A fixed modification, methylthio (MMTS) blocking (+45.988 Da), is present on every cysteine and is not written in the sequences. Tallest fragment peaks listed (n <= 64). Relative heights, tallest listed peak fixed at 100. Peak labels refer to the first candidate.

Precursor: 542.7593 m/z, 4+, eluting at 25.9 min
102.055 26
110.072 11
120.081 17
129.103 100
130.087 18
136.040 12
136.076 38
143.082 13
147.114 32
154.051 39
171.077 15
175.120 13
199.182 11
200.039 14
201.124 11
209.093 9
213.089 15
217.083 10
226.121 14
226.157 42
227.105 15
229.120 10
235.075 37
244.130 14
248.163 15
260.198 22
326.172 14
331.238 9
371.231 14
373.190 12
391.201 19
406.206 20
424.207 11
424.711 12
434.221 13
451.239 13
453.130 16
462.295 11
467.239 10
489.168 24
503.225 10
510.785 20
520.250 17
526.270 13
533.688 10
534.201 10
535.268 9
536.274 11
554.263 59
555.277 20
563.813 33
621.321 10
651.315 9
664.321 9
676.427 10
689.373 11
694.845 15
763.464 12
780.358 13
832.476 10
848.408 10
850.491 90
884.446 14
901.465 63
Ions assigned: y1 +K = 147.114; y2 +I = 260.198; y6 = 689.373; y8 +PD = 901.465; y8++ = 451.239; y10++ +PK = 563.813; y11++ +D = 621.321; y12++ +M[+15.9949] = 694.845; b2 +DK = 244.130; b3 +F = 391.201; b4 +Y = 554.263; b5 +P = 651.315; b6 +E = 780.358; y1-H2O = 129.103; y1-NH3 = 130.087; y3-H2O = 371.231; y8-NH3 = 884.446; b2-H2O = 226.121; b2-NH3 = 227.105; b3-H2O = 373.190; a4 = 526.270; int(PEM[+15.9949]D) = 489.168; E immonium = 102.055; F immonium = 120.081; Y immonium = 136.076
First choice: DKFYPEM[+15.9949]DPKPDSNVEIK - very high
Elemental formula: C96H146N22O33S
Theoretical neutral mass: 2167.0143 Da
Error: -2.9 ppm
Explained intensity: 49%
Cleavages seen: 11 of 17
Protein match: Homocitrate dehydratase, mitochondrial (ACO2, P39533)
Residues: 544-561
Protein's organism: Saccharomyces cerevisiae
Measured neutral mass: 2167.008 Da
Order taken from the database: D1-K2, P9-K10, P11-D12, S13-E16

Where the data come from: Source organism: Saccharomyces cerevisiae. The protease used was trypsin.